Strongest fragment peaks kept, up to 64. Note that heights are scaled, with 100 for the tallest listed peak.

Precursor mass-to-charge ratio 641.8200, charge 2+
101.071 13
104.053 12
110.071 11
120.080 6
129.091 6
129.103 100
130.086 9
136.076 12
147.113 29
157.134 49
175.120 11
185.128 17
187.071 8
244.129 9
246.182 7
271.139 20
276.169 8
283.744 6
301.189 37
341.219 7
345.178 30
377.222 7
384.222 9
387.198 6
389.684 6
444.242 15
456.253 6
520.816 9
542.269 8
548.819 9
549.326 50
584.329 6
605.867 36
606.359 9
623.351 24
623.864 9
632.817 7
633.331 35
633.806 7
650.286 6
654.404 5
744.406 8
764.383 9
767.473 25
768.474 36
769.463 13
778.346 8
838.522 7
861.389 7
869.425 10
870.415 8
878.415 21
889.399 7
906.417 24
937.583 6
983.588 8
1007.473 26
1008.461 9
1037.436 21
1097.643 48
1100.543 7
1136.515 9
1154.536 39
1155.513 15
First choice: KFENMGAQMVK
P(correct): 99%
Next best: n/a
Formula: C55H91N15O16S2
Error: +3.5 ppm
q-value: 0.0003
Residues the ladder does not order: G6-A7
Annotated peaks:
ion	m/z
imm Q	101.07
imm M	104.05
imm F	120.08
y1-H2O	129.10
y1-NH3	130.09
y1	147.11
y2	246.18
b2	276.17
y3	377.22
b3-H2O	387.20
b7++	389.68
p-H2O++	632.82
y6	633.33
b5	650.29
y7	764.38
b7	778.35
y8-NH3	861.39
y8	878.42
b8-NH3	889.40
b8	906.42
y9	1007.47
b9	1037.44
b10	1136.52
y10	1154.54

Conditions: The sample: material: cells; genotype: wild type; treatment: electron donor: ethanol; dose: 20 mM; medium: sulfate basal medium with cobalt and vitamin B12; time: mid-exponential phase. The proteins were cleaved with trypsin. Fragmentation: HCD; instrument: Orbitrap Exploris 480.